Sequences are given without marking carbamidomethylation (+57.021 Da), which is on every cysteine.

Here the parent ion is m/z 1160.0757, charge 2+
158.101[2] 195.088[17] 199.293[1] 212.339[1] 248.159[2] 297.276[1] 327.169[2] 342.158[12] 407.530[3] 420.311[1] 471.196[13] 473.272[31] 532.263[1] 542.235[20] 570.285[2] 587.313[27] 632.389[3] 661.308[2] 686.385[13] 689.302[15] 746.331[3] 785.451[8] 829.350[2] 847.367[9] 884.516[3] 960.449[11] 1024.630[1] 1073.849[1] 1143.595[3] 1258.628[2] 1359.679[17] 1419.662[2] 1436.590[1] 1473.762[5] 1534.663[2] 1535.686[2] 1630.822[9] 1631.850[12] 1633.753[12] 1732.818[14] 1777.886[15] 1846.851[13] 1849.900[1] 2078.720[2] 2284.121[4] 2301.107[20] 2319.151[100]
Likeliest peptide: GHFEAFGTLTDCVVVVNPQTK
Match confidence: confident, 99%
Also possible: none
PTMs: only the fixed ones; Monoisotopic mass: 2318.1365 Da; Precursor mass error: +0.1 ppm; Intensity explained: 61%; Bonds covered: 15 of 20; Protein: Heterogeneous nuclear ribonucleoprotein A0 (HNRNPA0, Q13151); Residues: 25-45; Taxon: Homo sapiens; Observed mass: 2318.137 Da; Order not shown by the fragments: G1-H2, D11-V13, P18-Q19, T20-K21
Fragment ions: 195.088 b2+ | 248.159 y2+ | 342.158 b3+ | 471.196 b4+ | 473.272 y4+ | 542.235 b5+ | 570.285 y5-NH3+ | 587.313 y5+ | 661.308 a6+ | 686.385 y6+ | 689.302 b6+ | 746.331 b7+ | 785.451 y7+ | 829.350 b8-H2O+ | 847.367 b8+ | 884.516 y8+ | 960.449 b9+ | 1258.628 y11+ | 1359.679 y12+ | 1630.822 y15+ | 1633.753 b15+ | 1732.818 b16+ | 1777.886 y16+ | 1846.851 b17+

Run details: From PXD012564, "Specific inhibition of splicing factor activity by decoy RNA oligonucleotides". Organism: Homo sapiens. Sample conditions: strain: HEK293; material: nuclear extract; extract: biotinylated RNA oligonucleotide pull-down. The digest was prepared with trypsin. The spectra were recorded on Q Exactive. Fragments with a clear isotope pattern were recalculated as singly charged ions.